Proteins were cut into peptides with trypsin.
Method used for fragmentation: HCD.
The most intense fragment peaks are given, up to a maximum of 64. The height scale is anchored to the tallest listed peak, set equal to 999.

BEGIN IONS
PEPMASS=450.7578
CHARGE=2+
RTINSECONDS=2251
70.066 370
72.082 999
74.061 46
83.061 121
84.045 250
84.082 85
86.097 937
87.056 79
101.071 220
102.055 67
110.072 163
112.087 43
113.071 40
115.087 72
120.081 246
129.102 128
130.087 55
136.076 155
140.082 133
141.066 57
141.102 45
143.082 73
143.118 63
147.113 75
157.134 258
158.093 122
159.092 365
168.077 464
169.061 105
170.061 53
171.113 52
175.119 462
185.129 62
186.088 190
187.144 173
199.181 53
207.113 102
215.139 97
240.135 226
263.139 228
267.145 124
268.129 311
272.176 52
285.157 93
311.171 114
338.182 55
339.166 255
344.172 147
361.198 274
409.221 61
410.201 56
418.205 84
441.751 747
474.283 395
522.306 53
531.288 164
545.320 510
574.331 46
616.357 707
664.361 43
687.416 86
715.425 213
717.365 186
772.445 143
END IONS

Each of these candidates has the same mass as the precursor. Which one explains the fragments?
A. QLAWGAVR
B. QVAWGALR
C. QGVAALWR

The answer is C, QGVAALWR. Matching b and y ions: 2 for A, 2 for B and 9 for C.

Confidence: very high
Assignments:
72.082: imm. V
84.045: imm. Q-NH3
86.097: imm. L/I
101.071: a1
112.087: imm. R-NH3
115.087: AA-CO internal
143.082: AA internal
143.118: VA-CO internal
157.134: AL-CO internal
158.093: a2
159.092: imm. W
168.077: b2-H2O
169.061: b2-NH3
171.113: VA internal
175.119: y1
185.129: AL internal
186.088: b2
267.145: b3-H2O
268.129: b3-NH3
285.157: b3
338.182: b4-H2O
339.166: b4-NH3
344.172: y2-NH3
361.198: y2
409.221: b5-H2O
410.201: b5-NH3
441.751: p-H2O++
474.283: y3
522.306: b6-H2O
545.320: y4
616.357: y5
715.425: y6
772.445: y7